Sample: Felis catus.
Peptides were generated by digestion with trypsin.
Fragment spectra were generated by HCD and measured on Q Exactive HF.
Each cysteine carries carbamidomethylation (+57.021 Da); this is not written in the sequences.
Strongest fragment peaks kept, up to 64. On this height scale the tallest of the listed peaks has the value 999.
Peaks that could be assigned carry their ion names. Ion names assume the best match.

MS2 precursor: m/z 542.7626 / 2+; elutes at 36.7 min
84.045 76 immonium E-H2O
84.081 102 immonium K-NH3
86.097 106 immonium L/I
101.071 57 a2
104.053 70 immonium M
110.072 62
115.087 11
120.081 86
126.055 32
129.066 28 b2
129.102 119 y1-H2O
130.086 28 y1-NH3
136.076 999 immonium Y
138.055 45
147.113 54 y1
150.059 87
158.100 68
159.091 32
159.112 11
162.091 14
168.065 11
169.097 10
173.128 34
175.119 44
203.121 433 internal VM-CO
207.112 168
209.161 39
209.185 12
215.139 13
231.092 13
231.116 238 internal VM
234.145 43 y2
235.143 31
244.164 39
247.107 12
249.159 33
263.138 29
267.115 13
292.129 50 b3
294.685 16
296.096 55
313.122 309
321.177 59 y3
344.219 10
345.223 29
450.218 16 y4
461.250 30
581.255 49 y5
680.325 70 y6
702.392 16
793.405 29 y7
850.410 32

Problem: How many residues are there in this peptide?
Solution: Number of residues: 10.

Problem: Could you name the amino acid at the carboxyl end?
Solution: Lysine, written K.

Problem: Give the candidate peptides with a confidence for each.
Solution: GAYLVMESSK, 90%

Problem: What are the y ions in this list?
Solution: y1, y2, y3, y4, y5, y6 and y7.

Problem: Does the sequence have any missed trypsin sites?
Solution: No, none.

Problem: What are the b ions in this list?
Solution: b2 and b3.

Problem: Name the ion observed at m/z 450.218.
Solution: mz=450.218; ion=y4; description=the last 4 residues (ESSK), charge 1+